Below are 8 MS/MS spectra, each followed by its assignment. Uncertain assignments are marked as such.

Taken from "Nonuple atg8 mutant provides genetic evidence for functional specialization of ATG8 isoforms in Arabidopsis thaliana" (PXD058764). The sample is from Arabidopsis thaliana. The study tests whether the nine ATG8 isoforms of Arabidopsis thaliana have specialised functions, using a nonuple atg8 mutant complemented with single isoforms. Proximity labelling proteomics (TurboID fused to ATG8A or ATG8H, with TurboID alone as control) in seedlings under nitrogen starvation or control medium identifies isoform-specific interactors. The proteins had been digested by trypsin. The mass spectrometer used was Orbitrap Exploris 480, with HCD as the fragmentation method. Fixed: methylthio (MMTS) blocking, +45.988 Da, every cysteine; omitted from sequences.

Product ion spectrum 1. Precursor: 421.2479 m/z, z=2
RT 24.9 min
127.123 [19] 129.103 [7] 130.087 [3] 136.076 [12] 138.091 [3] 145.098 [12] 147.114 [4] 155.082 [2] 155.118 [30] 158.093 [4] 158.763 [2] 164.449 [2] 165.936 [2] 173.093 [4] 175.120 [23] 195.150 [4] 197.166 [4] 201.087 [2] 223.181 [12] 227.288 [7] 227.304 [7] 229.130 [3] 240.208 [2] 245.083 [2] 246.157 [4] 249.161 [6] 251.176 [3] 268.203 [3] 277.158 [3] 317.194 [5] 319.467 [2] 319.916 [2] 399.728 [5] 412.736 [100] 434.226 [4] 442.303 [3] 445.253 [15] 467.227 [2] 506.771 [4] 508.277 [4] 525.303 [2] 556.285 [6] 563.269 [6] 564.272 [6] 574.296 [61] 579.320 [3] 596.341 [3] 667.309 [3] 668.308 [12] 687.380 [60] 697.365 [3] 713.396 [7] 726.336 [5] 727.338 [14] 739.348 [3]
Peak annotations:
175.120	y1
246.157	y2
317.194	y3
445.253	y4
574.296	y5
687.380	y6
155.118	b1
268.203	b2
525.303	b4
596.341	b5
158.093	y1-NH3
229.130	y2-NH3
556.285	y5-H2O
251.176	b2-NH3
508.277	b4-NH3
579.320	b5-NH3
127.123	a1
240.208	a2
412.736	prec-NH3++
Peptide call: [Delta:H(2)C(2)]-KLEQAAR [90%]

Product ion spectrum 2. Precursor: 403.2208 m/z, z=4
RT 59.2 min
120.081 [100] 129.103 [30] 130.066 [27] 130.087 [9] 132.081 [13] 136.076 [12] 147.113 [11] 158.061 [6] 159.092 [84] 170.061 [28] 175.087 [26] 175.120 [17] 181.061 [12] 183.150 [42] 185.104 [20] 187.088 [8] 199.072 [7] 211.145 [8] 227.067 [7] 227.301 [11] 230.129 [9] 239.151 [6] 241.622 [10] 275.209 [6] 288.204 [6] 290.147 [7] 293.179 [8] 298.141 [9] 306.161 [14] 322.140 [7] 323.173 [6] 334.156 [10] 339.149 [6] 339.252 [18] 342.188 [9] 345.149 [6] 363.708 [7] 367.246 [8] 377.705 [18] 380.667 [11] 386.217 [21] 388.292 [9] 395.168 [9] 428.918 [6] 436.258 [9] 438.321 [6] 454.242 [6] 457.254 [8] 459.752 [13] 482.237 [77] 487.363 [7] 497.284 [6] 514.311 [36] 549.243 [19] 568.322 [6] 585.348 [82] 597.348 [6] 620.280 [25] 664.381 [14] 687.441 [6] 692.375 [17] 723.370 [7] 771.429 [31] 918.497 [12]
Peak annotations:
147.113	y1
514.311	y4
585.348	y5
293.179	y5++
771.429	y6
386.217	y6++
918.497	y7
459.752	y7++
428.918	y10+++
227.067	b2
482.237	b4
241.622	b4++
290.147	b5++
692.375	b6
129.103	y1-H2O
130.087	y1-NH3
497.284	y4-NH3
568.322	y5-NH3
377.705	y6-NH3++
199.072	a2
298.141	a3
454.242	a4
664.381	a6
183.150	int(PI-CO)
211.145	int(PI)
306.161	int(FW-CO)
334.156	int(FW)
342.188	int(ANR)
367.246	int(RPI)
120.081	immonium F
159.092	immonium W
Peptide call: [Glu->pyro-Glu]-EDVRPIFWANRPK [65%]

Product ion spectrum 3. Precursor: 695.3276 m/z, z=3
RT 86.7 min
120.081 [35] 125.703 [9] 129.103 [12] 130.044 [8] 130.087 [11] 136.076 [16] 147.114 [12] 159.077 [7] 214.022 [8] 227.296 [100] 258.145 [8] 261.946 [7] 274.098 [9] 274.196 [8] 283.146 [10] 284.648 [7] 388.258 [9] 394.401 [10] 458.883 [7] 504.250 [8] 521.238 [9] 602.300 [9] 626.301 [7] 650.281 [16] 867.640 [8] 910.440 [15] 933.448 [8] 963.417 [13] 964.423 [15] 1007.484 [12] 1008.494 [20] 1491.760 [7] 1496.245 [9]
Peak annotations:
147.114	y1
521.238	y4
910.440	y7
1007.484	y8
504.250	y8++
650.281	b5
963.417	b8
129.103	y1-H2O
130.087	y1-NH3
258.145	y2-H2O
283.146	a2
120.081	immonium F
136.076	immonium Y
964.423	b8 M+1
1008.494	y8 M+1
Peptide call: FYMAHAQNLPFIENMEK selected as M+1 [80%]; else FYMAHAQN[Deamidated]LPFIENMEK [5%]
Either deamidation, or the instrument picked a heavier isotope.

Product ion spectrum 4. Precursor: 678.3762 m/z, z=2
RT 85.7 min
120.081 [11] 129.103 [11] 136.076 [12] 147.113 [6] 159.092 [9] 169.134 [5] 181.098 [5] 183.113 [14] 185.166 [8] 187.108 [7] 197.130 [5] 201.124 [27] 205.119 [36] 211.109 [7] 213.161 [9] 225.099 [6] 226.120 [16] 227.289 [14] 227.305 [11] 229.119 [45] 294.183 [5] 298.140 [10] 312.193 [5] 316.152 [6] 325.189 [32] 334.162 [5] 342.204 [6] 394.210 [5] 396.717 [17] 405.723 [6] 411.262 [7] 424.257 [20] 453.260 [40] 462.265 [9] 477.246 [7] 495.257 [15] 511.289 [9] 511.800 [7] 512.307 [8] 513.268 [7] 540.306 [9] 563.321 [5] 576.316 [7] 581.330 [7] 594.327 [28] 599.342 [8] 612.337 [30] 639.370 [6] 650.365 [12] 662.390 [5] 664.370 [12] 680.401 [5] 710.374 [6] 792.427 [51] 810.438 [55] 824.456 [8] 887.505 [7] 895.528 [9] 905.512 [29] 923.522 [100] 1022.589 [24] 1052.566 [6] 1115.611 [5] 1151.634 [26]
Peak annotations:
205.119	y2
334.162	y3
197.130	b2
325.189	b3
424.257	b4
511.289	b5
612.337	b6
810.438	b8
923.522	b9
1022.589	b10
1151.634	b11
187.108	y2-H2O
316.152	y3-H2O
594.327	b6-H2O
792.427	b8-H2O
905.512	b9-H2O
169.134	a2
895.528	a9
185.166	int(LV-CO)
201.124	int(VE-CO)
211.109	int(VE-H2O)
213.161	int(LV)
226.120	int(PQ)
229.119	int(VE)
294.183	int(PTL-H2O)
312.193	int(PTL)
342.204	int(LVE)
411.262	int(PTLV)
513.268	int(PQVST)
540.306	int(PTLVE)
639.370	int(PTLVEV)
Peptide call: VPQVSTPTLVEVS [95%]

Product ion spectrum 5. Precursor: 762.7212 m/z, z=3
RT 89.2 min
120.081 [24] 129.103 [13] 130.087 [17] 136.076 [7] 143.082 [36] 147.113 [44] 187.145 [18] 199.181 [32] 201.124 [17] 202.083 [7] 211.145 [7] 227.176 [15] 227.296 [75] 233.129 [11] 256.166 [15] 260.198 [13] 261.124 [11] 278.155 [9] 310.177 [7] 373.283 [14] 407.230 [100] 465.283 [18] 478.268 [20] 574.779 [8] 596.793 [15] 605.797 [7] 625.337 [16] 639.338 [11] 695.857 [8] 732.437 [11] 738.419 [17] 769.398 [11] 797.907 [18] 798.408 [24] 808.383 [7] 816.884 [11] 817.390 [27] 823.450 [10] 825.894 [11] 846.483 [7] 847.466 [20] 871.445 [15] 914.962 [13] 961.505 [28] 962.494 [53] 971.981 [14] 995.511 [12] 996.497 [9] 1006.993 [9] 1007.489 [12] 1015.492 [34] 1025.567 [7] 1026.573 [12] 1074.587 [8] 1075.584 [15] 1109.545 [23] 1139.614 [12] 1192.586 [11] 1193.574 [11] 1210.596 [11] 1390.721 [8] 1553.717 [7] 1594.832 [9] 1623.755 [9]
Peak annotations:
147.113	y1
310.177	y2
407.230	y3
478.268	y4
625.337	y5
738.419	y6
1025.567	y9
1139.614	y10
1390.721	y13
695.857	y13++
769.398	y14++
797.907	y15++
871.445	y16++
914.962	y17++
971.981	y18++
1015.492	y19++
143.082	b2
256.166	b3
129.103	y1-H2O
130.087	y1-NH3
1006.993	y19-NH3++
199.181	int(II-CO)
201.124	int(LS)
202.083	int(SN)
227.176	int(II)
233.129	int(PY-CO)
261.124	int(PY)
120.081	immonium F
136.076	immonium Y
798.408	y15++ M+1
1007.489	y19-NH3++ M+1
1026.573	y9 M+1
Peptide call: AALSNSFGFGGHNSSIIFAPYK selected as M+1 [99%]

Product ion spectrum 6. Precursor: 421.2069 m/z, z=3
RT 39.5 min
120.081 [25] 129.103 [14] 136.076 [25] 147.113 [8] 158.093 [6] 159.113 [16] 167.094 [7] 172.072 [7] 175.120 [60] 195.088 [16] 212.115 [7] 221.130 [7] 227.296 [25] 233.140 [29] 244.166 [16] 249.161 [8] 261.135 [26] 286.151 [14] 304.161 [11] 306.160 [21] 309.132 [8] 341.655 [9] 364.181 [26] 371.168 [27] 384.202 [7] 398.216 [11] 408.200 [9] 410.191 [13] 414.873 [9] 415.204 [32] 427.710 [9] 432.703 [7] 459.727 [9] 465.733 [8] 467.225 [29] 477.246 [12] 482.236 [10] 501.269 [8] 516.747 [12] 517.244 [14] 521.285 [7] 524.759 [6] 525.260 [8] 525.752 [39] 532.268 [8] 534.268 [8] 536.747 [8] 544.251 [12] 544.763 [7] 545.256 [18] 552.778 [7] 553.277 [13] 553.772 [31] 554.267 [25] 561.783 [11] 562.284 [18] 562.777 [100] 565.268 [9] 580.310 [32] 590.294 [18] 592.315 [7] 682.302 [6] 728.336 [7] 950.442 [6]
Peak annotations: nothing assigned
Peptide call: unassigned

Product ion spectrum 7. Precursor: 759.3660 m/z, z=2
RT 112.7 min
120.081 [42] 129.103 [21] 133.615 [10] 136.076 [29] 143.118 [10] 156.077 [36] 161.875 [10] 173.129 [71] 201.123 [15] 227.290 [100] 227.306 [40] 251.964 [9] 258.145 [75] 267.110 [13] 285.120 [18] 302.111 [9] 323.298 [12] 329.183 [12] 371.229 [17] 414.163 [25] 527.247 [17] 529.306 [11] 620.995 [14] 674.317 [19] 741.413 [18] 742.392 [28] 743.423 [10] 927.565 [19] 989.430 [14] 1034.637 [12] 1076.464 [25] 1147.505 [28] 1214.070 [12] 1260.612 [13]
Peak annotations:
156.077	y1
285.120	y2
414.163	y3
527.247	y4
674.317	y5
989.430	y7
1076.464	y8
1147.505	y9
258.145	b3
371.229	b4
267.110	y2-H2O
120.081	immonium F
Peptide call: SGLLASWEFLEEH [99%]

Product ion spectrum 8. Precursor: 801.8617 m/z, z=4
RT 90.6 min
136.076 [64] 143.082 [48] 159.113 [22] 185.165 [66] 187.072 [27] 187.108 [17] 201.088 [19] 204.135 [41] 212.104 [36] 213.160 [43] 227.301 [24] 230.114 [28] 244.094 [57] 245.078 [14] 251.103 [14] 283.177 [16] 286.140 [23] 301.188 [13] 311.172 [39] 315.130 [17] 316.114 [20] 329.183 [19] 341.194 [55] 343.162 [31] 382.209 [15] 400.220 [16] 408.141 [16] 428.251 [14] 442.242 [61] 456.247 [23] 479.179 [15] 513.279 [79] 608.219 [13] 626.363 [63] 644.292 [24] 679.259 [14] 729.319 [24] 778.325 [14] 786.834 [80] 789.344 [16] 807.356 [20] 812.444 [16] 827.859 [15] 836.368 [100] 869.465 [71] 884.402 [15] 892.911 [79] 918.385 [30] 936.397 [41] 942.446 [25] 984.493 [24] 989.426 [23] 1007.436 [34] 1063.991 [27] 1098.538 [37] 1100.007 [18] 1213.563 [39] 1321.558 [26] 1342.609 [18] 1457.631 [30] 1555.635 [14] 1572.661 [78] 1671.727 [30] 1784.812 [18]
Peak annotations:
204.135	y2
341.194	y3
442.242	y4
513.279	y5
626.363	y6
812.444	y7
869.465	y8
984.493	y9
1098.538	y10
1213.563	y11
1342.609	y12
1457.631	y13
729.319	y13++
1572.661	y14
786.834	y14++
1671.727	y15
836.368	y15++
1784.812	y16
892.911	y16++
942.446	y17++
1063.991	y20++
143.082	b2
230.114	b3
329.183	b4
400.220	b5
644.292	b7
807.356	b8
936.397	b9
1007.436	b10
1321.558	b14
187.108	y2-NH3
1555.635	y14-NH3
778.325	y14-NH3++
827.859	y15-NH3++
884.402	y16-NH3++
212.104	b3-H2O
311.172	b4-H2O
382.209	b5-H2O
789.344	b8-H2O
918.385	b9-H2O
989.426	b10-H2O
301.188	a4
185.165	int(VL-CO)
187.072	int(GE)
201.088	int(AE)
213.160	int(VL)
244.094	int(GGE)
245.078	int(ED)
286.140	int(GEV)
315.130	int(AGGE)
316.114	int(AED)
343.162	int(GGEV)
408.141	int(EDY)
479.179	int(AEDY)
136.076	immonium Y
Peptide call: AASVAEDYEAAGGEVLVDDEDNDGWLATHGK [99%]